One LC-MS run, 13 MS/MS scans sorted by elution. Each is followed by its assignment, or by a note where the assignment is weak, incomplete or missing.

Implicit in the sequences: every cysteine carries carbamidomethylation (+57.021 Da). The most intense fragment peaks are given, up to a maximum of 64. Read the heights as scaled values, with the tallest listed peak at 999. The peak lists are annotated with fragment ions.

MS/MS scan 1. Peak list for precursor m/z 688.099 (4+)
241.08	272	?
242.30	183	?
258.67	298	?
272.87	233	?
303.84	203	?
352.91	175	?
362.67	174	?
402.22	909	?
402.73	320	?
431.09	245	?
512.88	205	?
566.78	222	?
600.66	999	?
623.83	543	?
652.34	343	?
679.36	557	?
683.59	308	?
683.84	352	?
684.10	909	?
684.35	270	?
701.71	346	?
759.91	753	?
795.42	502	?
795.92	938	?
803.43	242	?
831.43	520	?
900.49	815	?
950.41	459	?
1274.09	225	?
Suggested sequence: none found

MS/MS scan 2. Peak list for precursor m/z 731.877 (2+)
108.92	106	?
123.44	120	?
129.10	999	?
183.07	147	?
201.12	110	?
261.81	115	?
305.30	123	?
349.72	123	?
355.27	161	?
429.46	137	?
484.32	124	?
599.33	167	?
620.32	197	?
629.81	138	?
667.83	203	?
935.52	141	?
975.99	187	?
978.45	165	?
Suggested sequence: no peptide assigned

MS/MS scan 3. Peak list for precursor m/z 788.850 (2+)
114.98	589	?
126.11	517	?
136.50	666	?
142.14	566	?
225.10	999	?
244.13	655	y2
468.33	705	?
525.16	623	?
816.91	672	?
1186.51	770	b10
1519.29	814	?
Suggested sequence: (pyro)-QFSAWPEIEDFPQ [doubtful, 25%]; alternatively anything else [leaning, 75%]

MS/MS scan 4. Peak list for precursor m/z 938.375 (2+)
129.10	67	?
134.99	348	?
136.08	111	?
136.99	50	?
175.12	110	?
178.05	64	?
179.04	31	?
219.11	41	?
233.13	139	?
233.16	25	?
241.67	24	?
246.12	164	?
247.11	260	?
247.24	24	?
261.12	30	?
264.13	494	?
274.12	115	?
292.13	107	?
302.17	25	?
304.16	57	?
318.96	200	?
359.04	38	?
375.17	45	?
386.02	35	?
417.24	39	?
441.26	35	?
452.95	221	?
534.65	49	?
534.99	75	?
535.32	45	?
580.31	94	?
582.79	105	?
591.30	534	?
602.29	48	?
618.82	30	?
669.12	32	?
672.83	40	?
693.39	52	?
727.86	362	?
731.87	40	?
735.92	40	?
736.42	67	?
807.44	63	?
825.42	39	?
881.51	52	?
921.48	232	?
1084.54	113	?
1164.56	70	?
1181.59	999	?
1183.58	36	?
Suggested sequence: none found

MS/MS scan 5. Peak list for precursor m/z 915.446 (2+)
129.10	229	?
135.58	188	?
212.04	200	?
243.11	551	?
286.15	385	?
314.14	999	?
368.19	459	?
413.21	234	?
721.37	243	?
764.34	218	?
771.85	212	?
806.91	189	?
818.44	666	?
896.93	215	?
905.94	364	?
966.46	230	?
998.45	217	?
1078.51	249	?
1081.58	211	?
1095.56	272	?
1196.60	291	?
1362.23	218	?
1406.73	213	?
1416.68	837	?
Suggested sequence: unidentified

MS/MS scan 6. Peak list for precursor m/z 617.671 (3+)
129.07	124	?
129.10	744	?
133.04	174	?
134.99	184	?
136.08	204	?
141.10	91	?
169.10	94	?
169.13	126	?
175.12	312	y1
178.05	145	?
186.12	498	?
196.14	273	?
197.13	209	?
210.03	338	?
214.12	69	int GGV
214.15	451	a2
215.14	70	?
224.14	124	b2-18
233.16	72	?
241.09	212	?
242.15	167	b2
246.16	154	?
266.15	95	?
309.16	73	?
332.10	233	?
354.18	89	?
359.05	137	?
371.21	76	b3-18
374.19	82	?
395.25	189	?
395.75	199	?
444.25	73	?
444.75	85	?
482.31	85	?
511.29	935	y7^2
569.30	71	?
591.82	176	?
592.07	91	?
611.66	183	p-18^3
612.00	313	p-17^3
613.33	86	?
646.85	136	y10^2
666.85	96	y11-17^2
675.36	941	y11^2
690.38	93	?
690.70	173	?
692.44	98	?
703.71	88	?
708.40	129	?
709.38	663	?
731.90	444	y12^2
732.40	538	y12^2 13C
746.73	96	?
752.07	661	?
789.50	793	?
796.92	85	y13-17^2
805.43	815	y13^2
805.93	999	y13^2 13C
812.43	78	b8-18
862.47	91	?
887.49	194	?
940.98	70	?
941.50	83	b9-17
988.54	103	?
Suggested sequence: QIFLGGVDKRTQFWR [fairly confident, 90%]
Mods: none; Chemical formula: C86H131N25O21; Taxon: Mus musculus; Order not shown by the fragments: Q1-I2, G6-D8, K9-W14

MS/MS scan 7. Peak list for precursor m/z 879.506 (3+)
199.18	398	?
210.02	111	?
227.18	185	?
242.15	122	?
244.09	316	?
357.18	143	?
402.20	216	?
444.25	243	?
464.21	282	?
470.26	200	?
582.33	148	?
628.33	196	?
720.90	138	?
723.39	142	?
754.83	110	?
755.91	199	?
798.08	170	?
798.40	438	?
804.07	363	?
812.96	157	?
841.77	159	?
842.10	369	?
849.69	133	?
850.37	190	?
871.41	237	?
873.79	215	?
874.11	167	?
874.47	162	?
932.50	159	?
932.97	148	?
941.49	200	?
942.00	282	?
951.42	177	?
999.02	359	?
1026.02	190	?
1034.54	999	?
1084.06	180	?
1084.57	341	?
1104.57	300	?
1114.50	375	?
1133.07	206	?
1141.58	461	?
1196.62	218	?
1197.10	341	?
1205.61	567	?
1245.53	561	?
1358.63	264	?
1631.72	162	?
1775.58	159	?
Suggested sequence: unassigned

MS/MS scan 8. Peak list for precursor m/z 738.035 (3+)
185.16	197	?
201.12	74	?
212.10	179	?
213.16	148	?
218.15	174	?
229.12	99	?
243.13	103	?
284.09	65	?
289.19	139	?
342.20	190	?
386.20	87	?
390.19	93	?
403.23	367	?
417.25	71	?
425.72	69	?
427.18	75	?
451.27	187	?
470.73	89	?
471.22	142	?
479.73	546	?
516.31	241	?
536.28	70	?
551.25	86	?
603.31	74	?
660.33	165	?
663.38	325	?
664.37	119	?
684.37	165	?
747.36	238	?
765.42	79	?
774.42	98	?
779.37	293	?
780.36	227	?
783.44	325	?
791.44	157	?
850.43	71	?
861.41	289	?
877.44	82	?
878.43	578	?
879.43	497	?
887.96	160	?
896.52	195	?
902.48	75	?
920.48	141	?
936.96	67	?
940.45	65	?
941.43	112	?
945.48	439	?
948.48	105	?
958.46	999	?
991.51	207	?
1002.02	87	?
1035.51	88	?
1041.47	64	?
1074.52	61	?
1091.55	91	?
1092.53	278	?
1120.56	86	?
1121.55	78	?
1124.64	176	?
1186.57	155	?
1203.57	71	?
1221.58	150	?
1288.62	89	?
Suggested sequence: not identified

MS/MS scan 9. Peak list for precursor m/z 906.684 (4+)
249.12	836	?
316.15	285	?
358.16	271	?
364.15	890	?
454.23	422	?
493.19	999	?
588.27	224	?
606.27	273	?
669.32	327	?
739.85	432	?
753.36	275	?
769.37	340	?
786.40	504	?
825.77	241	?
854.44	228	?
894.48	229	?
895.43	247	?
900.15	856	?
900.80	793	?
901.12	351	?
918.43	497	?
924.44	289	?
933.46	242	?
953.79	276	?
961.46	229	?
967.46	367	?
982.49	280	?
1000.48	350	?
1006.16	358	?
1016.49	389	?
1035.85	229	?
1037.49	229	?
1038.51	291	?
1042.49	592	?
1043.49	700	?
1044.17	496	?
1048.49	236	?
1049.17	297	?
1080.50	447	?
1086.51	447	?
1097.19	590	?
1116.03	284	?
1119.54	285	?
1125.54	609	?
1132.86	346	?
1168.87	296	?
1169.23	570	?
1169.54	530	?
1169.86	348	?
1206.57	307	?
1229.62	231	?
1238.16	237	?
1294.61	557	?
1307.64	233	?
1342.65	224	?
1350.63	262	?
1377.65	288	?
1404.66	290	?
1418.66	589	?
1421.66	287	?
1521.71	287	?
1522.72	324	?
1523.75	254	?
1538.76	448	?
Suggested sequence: unknown

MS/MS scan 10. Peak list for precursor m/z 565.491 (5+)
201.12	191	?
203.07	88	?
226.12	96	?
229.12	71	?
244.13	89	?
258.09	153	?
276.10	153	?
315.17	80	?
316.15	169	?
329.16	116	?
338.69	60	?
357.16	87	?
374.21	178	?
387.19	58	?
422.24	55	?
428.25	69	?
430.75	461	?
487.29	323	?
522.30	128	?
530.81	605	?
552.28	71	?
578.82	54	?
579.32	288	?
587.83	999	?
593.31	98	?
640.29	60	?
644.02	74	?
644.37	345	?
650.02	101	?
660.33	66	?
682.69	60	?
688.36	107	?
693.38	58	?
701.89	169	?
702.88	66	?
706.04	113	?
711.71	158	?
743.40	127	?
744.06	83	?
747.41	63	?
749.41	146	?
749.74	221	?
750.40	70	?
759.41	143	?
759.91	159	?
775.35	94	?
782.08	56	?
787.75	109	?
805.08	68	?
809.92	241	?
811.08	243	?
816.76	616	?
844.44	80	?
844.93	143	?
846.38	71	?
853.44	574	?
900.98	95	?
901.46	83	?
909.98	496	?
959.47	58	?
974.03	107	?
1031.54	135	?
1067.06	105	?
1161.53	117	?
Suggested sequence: not identified

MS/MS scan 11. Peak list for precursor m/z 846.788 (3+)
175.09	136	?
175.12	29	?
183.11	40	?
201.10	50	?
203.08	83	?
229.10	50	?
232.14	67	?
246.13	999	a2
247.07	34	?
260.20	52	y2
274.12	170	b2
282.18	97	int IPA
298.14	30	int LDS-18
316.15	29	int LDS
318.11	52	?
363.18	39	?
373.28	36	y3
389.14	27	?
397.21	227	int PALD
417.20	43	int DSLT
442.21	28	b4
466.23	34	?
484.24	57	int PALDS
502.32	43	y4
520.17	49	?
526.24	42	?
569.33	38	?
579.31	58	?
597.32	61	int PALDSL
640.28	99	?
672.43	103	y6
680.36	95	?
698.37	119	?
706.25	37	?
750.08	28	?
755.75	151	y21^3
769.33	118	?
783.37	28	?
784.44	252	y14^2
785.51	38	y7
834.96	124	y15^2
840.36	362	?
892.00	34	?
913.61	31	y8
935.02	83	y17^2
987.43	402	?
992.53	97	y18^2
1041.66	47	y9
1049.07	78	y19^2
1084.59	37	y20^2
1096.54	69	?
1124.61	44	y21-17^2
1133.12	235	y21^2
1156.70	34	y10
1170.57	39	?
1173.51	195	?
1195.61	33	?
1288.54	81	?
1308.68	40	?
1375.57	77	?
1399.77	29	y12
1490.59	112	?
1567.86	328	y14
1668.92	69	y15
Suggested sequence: CIPALDSLTPANEDQKIGIEIIK [confident, 99%]
Mods: only the fixed ones; Chemical formula: C111H188N28O37S; Taxon: Homo sapiens; Order not shown by the fragments: C1-I2, S7-L8, P10-A11, N12-E13, G18-I19, I22-K23
Likely also present: AMDSDWFAENYMGR, 2+, precursor 846.84. Ions: y1 175.12, b2 203.08, y2 232.14, y3 363.18, b5 520.17, y4 526.24, y5 640.28, b6 706.25, y6 769.33, y7 840.36, y8 987.43, y9 1173.51, y10 1288.54, y11 1375.57, y12 1490.59

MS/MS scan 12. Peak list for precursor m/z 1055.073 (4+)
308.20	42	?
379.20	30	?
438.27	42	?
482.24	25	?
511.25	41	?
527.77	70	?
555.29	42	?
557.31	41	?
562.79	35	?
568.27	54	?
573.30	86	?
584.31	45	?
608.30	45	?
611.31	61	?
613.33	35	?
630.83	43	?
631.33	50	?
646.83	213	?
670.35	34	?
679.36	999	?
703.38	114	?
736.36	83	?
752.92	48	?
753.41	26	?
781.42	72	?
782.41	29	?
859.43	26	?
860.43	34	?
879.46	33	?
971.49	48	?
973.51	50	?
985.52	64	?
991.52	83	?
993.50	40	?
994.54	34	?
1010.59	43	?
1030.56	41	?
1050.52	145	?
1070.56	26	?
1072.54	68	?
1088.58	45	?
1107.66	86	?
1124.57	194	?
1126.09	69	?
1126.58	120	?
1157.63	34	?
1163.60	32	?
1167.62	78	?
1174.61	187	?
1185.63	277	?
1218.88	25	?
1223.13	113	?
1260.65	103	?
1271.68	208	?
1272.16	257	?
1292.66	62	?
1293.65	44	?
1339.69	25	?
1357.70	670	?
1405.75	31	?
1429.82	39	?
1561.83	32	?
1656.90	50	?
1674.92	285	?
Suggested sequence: unassigned

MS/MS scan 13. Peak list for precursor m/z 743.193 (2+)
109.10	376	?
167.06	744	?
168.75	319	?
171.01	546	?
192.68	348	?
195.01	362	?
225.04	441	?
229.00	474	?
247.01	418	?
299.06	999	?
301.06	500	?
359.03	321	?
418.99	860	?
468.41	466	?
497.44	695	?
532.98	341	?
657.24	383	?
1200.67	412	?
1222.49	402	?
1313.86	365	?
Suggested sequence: no confident match

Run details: Organisms in this study: Homo sapiens and Mus musculus. Protease: trypsin. Which instrument? Q Exactive.